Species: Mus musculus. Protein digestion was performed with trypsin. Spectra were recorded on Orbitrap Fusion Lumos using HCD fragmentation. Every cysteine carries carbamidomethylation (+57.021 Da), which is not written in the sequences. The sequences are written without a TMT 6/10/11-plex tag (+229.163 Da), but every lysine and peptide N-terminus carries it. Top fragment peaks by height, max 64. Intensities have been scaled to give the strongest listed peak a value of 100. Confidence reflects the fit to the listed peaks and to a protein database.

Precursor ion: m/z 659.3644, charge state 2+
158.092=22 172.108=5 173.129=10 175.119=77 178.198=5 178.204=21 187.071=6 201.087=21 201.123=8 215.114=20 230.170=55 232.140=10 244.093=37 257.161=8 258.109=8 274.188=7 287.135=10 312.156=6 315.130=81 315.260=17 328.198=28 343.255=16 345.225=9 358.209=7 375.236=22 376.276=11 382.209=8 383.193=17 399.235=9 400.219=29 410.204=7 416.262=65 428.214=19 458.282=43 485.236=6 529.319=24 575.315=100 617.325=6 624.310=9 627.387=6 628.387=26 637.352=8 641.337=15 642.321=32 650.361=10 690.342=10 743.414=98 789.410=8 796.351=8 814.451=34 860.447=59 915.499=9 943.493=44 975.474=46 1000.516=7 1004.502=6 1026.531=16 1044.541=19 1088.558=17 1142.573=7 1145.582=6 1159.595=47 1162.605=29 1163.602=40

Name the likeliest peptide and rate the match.
1) IDAVDAETVR, probability 99%

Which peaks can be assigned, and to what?
175.12: y1
274.19: y2
375.24: y3
575.32: y5
690.34: y6
789.41: y7
860.45: y8
975.47: y9
343.26: b1
458.28: b2
529.32: b3
628.39: b4
743.41: b5
814.45: b6
943.49: b7
1044.54: b8
158.09: y1-NH3
257.16: y2-NH3
358.21: y3-NH3
1026.53: b8-H2O
315.26: a1
915.50: a7
650.36: precursor-H2O²⁺
173.13: internal-TV-CO
187.07: internal-DA
201.09: internal-AE
201.12: internal-TV
230.17: intact tag

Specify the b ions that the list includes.
b1, b2, b3, b4, b5, b6, b7 and b8.

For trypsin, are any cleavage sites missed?
There are none.